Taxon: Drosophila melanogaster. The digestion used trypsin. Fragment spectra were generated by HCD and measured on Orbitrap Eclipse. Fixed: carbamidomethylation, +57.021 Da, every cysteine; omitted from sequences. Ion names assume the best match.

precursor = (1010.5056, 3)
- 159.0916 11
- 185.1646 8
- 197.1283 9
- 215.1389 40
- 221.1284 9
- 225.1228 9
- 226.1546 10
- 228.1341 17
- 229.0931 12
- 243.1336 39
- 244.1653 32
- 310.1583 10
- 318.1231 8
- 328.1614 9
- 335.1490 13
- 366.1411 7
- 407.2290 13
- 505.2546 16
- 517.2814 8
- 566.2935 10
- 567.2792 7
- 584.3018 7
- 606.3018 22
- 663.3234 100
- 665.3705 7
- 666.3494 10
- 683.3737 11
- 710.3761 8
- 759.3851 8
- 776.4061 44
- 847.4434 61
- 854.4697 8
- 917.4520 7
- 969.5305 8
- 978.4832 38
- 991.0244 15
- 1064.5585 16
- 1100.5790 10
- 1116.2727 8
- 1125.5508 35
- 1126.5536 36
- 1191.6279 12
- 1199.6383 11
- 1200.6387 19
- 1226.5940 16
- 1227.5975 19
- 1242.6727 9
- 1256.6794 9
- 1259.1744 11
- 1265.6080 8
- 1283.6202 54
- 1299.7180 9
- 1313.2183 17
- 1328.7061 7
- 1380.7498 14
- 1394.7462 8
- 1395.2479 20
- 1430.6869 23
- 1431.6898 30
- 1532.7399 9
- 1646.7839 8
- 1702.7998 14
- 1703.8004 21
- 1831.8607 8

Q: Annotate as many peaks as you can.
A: 335.1490 = y2; 505.2546 = y4; 606.3018 = y5; 663.3234 = y6; 776.4061 = y7; 847.4434 = y8; 978.4832 = y9; 1125.5508 = y10; 1226.5940 = y11; 1283.6202 = y12; 1430.6869 = y13; 1702.7998 = y17; 243.1336 = b2; 584.3018 = b5; 683.3737 = b6; 969.5305 = b9; 1100.5790 = b10; 1199.6383 = b11; 318.1231 = y2-NH3; 759.3851 = y7-NH3; 1265.6080 = y12-H2O; 225.1228 = b2-H2O; 566.2935 = b5-H2O; 567.2792 = b5-NH3; 666.3494 = b6-NH3; 215.1389 = a2; 228.1341 = internal IN; 229.0931 = internal NN; 328.1614 = internal NNV; 1126.5536 = y10 isotope; 1227.5975 = y11 isotope; 1431.6898 = y13 isotope; 1703.8004 = y17 isotope

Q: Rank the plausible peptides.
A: ELINNVGKTMVQGGGTFGTFMAIGTGIRC, 99%